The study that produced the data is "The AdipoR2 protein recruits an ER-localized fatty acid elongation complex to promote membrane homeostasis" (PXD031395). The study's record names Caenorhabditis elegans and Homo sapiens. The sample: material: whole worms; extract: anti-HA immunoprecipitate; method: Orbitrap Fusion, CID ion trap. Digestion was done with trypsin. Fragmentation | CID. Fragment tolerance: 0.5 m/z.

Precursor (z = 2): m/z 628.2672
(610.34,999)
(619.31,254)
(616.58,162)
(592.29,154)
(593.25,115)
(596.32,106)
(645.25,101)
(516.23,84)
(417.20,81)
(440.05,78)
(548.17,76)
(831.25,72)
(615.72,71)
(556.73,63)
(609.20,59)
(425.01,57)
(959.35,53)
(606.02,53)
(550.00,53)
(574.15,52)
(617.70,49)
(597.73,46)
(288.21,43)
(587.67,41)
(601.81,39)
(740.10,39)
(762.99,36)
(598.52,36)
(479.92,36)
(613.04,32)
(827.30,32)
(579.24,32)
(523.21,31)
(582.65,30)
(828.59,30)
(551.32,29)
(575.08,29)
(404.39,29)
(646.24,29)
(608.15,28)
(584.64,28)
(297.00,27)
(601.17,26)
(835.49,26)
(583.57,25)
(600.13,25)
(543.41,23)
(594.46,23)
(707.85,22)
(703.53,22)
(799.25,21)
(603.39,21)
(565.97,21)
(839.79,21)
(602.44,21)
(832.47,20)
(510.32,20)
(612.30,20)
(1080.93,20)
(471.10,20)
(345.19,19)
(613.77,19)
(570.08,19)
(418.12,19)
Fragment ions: y2 (288.21); y3 (417.20); y4 (516.23); y5 (645.25); y7 (959.35); b2 (297.00); b3 (425.01); b5 (740.10); parent-H2O(2+) (619.31); y3 13C (418.12); y5 13C (646.24)
Best match: M[Oxidation]C[Methylthio]QWEVEIR (prob. 0.99)
Modified residues: oxidation on M1 and methylthio (MMTS) blocking on C2 | Calculated mass: 1254.5195 Da | Precursor mass error: +0.2 ppm | Explained intensity: 20% | Cleavages seen: 6 of 8 | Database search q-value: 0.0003 | Observed mass: 1254.520 Da